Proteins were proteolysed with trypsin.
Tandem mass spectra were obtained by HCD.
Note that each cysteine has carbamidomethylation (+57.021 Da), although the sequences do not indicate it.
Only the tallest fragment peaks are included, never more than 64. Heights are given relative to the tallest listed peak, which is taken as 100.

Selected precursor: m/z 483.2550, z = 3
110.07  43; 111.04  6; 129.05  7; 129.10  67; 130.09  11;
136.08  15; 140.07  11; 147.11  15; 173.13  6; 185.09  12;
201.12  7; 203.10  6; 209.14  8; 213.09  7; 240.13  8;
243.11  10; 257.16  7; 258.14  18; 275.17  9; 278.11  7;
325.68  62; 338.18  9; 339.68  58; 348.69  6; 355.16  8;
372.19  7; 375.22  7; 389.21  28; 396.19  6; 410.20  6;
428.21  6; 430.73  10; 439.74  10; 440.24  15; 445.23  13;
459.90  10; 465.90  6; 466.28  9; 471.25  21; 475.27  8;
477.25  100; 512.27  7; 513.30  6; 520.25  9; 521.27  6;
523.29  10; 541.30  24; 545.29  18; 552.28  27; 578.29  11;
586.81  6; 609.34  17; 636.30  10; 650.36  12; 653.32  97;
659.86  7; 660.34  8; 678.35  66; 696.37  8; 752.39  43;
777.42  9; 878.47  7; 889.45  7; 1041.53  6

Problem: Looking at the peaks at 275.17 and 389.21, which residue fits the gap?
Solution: Difference 114.04, in line with asparagine (N) (residue mass 114.04).

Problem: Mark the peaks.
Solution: H immonium at 110.07, y1-H2O at 129.10, y1-NH3 at 130.09, Y immonium at 136.08, y1 at 147.11, int. SL-CO at 173.13, int. SL at 201.12, a2 at 203.10, b2-H2O at 213.09, int. NQ at 243.11, y2-H2O at 257.16, y2-NH3 at 258.14, y2 at 275.17, int. YN at 278.11, int. SLH at 338.18, b6-H2O^2 at 339.68, b6^2 at 348.69, y3-NH3 at 372.19, y3 at 389.21, b4-H2O at 428.21, b8-H2O^2 at 439.74, y11^3 at 440.24, y7^2 at 445.23, int. KSLH at 466.28, precursor-H2O^3 at 477.25, b9-H2O^2 at 521.27, b5-H2O at 541.30, y9^2 at 545.29, y4 at 552.28, b10-H2O^2 at 578.29, y10^2 at 609.34, y5-NH3 at 636.30, y5 at 653.32, y11^2 at 659.86, b6-H2O at 678.35, b6 at 696.37, y6 at 752.39, b7-H2O at 777.42, b8-H2O at 878.47, y7 at 889.45, b9-H2O at 1041.53

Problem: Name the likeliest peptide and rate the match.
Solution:
1. ETKSLHVTYNQK [99%]